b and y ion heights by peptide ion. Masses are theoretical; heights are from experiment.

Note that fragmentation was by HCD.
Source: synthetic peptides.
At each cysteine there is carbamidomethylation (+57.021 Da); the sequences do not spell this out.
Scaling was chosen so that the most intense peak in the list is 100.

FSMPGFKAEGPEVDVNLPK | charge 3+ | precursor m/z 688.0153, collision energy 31
147.113 5 y1
235.108 41 b2
244.166 56 y2
357.250 6 y3
471.293 9 y4
505.779 8 y9(2+)
570.361 15 y5
685.388 20 y6
698.378 8 y13(2+)
771.912 5 y14(2+)
784.456 12 y7
800.422 10 y15(2+)
848.949 100 y16(2+)
914.469 12 y17(2+)
957.985 6 y18(2+)
958.467 7 b18(2+)
1010.552 9 y9
1067.573 17 y10
1196.616 9 y11
1267.653 11 y12

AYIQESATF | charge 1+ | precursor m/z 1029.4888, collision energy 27
235.108 87 b2
267.134 22 y2
348.192 71 b3
425.203 5 y4
476.250 50 b4
554.246 17 y5
605.293 100 b5
682.304 31 y6
692.325 45 b6
763.362 43 b7
795.388 10 y7
864.410 28 b8

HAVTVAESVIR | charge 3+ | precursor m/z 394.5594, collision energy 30
175.119 44 y1
194.139 2 y3(2+)
209.103 34 b2
237.655 2 y4(2+)
288.203 37 y2
290.166 13 b6(2+)
308.172 24 b3
387.271 24 y3
409.219 50 b4
474.303 100 y4
508.288 40 b5
579.325 18 b6
603.346 69 y5
674.383 41 y6
708.367 3 b7
795.400 2 b8

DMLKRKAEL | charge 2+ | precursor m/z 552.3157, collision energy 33
132.102 16 y1
247.075 58 b2
360.159 11 b3
372.740 21 y6(2+)
386.729 11 b6(2+)
422.247 16 b7(2+)
429.282 63 y7(2+)
460.277 11 y4
486.768 100 b8(2+)
494.802 100 y8(2+)
616.378 47 y5
744.473 95 y6
772.450 26 b6
843.487 26 b7
857.557 79 y7

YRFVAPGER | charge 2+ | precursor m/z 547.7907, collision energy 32
175.119 86 y1
319.176 1 b5(2+)
320.172 31 b2
361.183 3 y3
367.703 2 b6(2+)
396.214 1 b7(2+)
458.236 50 y4
460.735 2 b8(2+)
466.259 14 y8(2+)
467.240 6 b3
529.273 54 y5
566.309 17 b4
628.341 39 y6
637.346 70 b5
734.398 2 b6
775.410 100 y7
791.420 16 b7
920.462 42 b8

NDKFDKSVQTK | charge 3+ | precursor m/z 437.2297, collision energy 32
147.113 58 y1
230.077 13 b2
248.160 55 y2
345.711 12 y6(2+)
358.172 4 b3
376.219 33 y3
403.224 12 y7(2+)
475.287 33 y4
476.759 34 y8(2+)
505.241 8 b4
540.806 74 y9(2+)
562.320 100 y5
598.320 71 y10(2+)
620.267 10 b5
690.414 18 y6
805.441 25 y7
952.510 25 y8

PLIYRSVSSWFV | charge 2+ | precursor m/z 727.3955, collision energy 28
118.086 4 y1
211.144 31 b2
265.155 81 y2
324.228 9 b3
415.250 2 b7(2+)
451.234 5 y3
458.766 5 b8(2+)
502.282 10 b9(2+)
538.266 1 y4
595.322 43 b10(2+)
625.298 2 y5
643.393 5 b5
668.856 18 b11(2+)
730.425 3 b6
829.493 19 b7
916.525 14 b8
967.500 5 y8
1003.557 50 b9
1130.563 15 y9
1189.636 100 b10
1243.647 21 y10
1336.705 9 b11
1356.731 5 y11

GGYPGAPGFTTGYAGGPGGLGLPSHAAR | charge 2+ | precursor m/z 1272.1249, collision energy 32
175.119 13 y1
246.156 8 y2
278.114 4 b3
317.193 12 y3
375.166 2 b4
432.188 5 b5
454.252 8 y4
503.225 32 b6
541.284 4 y5
600.278 2 b7
638.337 74 y6
657.299 3 b8
751.421 7 y7
804.367 6 b9
808.442 24 y8
870.445 4 y19(2+)
905.415 4 b10
921.526 6 y9
978.548 7 y10
1006.463 4 b11
1021.016 100 y22(2+)
1056.535 10 y23(2+)
1063.484 3 b12
1132.622 25 y12
1133.572 85 y25(2+)
1189.644 18 y13
1215.104 5 y26(2+)
1226.548 4 b13
1246.665 45 y14
1317.702 33 y15
1480.766 8 y16
1537.787 18 y17
1638.835 16 y18
1739.882 14 y19
1886.951 3 y20
1943.972 3 y21

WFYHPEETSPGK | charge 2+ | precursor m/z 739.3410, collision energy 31
147.113 13 y1
204.134 15 y2
301.187 83 y3
334.155 35 b2
388.219 13 y4
422.706 3 y8(2+)
489.267 9 y5
491.235 17 y9(2+)
497.218 8 b3
572.767 9 y10(2+)
589.251 11 b9(2+)
618.309 6 y6
634.277 21 b4
646.301 10 y11(2+)
731.330 11 b5
747.352 5 y7
844.405 100 y8
860.373 3 b6
981.464 15 y9
989.415 5 b7
1090.463 3 b8
1144.527 15 y10
1177.495 8 b9
1291.595 2 y11
1331.569 2 b11

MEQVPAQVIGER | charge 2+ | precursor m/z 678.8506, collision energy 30
175.119 2 y1
261.090 8 b2
389.149 37 b3
435.246 6 y8(2+)
474.267 2 y4
488.217 7 b4
573.336 2 y5
701.394 2 y6
772.431 3 y7
869.484 100 y8
968.552 9 y9
1096.611 5 y10

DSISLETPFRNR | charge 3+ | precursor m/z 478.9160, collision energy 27
203.066 5 b2
395.720 5 y6(2+)
460.241 7 y7(2+)
516.783 15 y8(2+)
560.299 100 y9(2+)
616.841 25 y10(2+)
660.357 1 y11(2+)

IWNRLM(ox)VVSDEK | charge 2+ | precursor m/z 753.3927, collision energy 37
147.113 100 y1
276.155 82 y2
391.182 17 y3
415.721 18 b6(2+)
478.214 59 y4
570.315 29 b4
577.283 15 y5
683.399 14 b5
830.434 15 b6
929.503 20 b7
1230.630 26 b10

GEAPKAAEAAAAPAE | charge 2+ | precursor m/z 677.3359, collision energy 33
148.060 3 y1
187.071 2 b2
219.098 12 y2
258.108 2 b3
316.150 100 y3
387.187 9 y4
413.209 6 b9(2+)
448.727 10 b10(2+)
484.246 5 b11(2+)
554.293 3 b6
625.330 4 b7
754.373 3 b8
825.410 7 b9
896.447 8 b10
967.484 10 b11
1038.521 23 b12

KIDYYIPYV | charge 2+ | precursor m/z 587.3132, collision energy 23
118.086 9 y1
281.150 10 y2
357.213 2 b3
378.202 68 y3
398.716 4 b6(2+)
447.242 14 b7(2+)
491.286 4 y4
520.277 2 b4
683.340 9 b5
796.424 100 b6
893.477 5 b7
1056.540 22 b8